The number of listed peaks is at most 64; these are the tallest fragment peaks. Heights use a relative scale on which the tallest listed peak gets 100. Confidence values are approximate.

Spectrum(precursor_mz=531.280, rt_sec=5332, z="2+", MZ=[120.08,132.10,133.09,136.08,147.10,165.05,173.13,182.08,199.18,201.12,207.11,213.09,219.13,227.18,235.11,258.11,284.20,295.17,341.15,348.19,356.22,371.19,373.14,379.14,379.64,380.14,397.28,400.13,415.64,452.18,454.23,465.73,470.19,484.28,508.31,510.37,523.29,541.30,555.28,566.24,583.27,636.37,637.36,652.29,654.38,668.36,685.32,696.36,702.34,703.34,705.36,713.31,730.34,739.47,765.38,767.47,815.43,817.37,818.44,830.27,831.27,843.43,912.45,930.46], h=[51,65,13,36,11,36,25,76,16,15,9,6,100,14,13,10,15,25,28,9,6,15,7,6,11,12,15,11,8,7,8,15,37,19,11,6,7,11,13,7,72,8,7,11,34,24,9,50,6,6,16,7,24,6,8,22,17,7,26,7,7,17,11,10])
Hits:
1) LPDQELFSL	confident
Explained intensity: 48%
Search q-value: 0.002
Protein match: Proline-rich protein 5 (PRR5, P85299)
Protein positions: 59-67
Taxon: Homo sapiens
Residues whose order the peaks leave open: L1-Q4
Matched peaks:
132.10 y1 +L
219.13 y2 +S
454.23 b4
583.27 b5 +E
696.36 b6 +L
843.43 b7 +F
930.46 b8 +S
201.12 y2-H2O
348.19 y3-H2O
566.24 b5-NH3
912.45 b8-H2O
555.28 a5
668.36 a6
815.43 a7
341.15 internal-PDQ
371.19 internal-QEL
373.14 internal-DQE
470.19 internal-PDQE
730.34 internal-PDQELF
120.08 imm(F)

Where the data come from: The biological source of the sample is Homo sapiens. Enzyme: none (no digestion step). Mass spectrometer Orbitrap Fusion Lumos, fragmentation HCD.